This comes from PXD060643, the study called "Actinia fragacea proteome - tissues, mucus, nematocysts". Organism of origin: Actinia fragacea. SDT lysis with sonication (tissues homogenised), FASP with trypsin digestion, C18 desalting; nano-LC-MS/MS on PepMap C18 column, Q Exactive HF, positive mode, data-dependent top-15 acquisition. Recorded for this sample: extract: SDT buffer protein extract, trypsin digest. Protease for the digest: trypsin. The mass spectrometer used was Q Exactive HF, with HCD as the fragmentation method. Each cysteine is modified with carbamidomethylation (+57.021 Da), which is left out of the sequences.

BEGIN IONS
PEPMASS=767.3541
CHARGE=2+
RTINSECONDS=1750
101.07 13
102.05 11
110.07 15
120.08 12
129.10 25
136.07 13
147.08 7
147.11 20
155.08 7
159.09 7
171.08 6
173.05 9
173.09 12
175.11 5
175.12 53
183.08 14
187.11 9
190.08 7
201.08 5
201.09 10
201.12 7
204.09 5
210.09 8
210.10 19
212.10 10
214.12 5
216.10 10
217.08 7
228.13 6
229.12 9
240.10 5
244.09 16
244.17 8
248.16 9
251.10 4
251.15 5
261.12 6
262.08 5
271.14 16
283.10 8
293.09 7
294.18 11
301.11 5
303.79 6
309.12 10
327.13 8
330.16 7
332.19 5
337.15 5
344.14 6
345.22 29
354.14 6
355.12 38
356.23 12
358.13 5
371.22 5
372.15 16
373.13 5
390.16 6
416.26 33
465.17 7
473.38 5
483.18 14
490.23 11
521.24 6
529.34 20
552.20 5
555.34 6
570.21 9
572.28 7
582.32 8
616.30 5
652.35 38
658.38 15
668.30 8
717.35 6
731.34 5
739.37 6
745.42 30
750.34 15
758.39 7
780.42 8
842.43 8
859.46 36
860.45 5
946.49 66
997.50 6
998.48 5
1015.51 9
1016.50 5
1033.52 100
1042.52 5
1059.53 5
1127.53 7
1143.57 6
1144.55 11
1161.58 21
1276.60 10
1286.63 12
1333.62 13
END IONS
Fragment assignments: y1 (175.12) | y3 (345.22) | y4 (416.26) | y5 (529.34) | y6 (658.38) | y7 (745.42) | y8 (859.46) | y9 (946.49) | y10 (1033.52) | y11 (1161.58) | y12 (1276.60) | y13 (1333.62) | b2 (201.09) | b4 (373.13) | y8-NH3 (842.43) | y10-H2O (1015.51) | y10-NH3 (1016.50) | y11-H2O (1143.57) | y11-NH3 (1144.55) | y11-H2O^2 (572.28) | b2-H2O (183.08) | b3-H2O (240.10) | b4-H2O (355.12) | b5-H2O (483.18) | b6-H2O (570.21) | a1 (102.05) | a2 (173.09) | internal GD (173.05) | internal QS (216.10) | internal SE (217.08) | internal DQ (244.09) | internal GDQ (301.11) | internal SEL (330.16) | internal AGDQ (372.15) | imm(Q) (101.07)
Proposed sequence: EAGDQSSNSELAGLR
Confidence in the match: 0.90
Elemental formula: C60H100N20O27
Monoisotopic mass: 1532.7067 Da
Matched intensity: 55%
Backbone bonds with an ion: 12 of 14
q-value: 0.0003
Protein: Pre-mRNA-splicing regulator WTAP-like (LOC116295831, A0A6P8HW96)
Precursor neutral mass: 1532.694 Da
Cleavage: one end was not made by the enzyme